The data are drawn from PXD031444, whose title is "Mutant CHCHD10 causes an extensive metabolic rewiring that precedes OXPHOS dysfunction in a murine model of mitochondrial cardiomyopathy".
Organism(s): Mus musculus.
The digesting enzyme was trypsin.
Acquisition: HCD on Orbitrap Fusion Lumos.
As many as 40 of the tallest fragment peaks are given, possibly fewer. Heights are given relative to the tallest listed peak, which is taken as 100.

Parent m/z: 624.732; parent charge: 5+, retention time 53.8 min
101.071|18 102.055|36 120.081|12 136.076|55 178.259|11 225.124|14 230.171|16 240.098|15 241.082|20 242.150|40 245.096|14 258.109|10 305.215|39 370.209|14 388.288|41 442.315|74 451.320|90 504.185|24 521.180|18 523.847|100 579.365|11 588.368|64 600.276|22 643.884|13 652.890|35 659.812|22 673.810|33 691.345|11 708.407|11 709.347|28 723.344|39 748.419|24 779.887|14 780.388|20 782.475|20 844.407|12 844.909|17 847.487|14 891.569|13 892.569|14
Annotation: 451.320 y1 | 442.315 y2^2+ | 523.847 y3^2+ | 588.368 y4^2+ | 652.890 y5^2+ | 242.150 b2 | 370.209 b3 | 600.276 b9^2+ | 673.810 b10^2+ | 723.344 b11^2+ | 779.887 b12^2+ | 844.407 b13^2+ | 579.365 y4-H2O^2+ | 643.884 y5-H2O^2+ | 708.407 y6-NH3^2+ | 225.124 b2-NH3 | 240.098 EQ-H2O internal | 258.109 EQ internal | 101.071 imm. Q | 102.055 imm. E | 120.081 imm. F | 136.076 imm. Y | 305.215 whole tag | 780.388 b12^2+ 13C | 844.909 b13^2+ 13C
Call: LQQFFNHHM(+15.99)FVLEQEEYK(+304.21)K(+304.21)
ID confidence: 70%
Other contenders: LQQFFNH(+15.99)HMFVLEQEEYK(+304.21)K(+304.21) (15%); LQQFFNHH(+15.99)MFVLEQEEYK(+304.21)K(+304.21) (15%)
The peaks do not settle the modification site.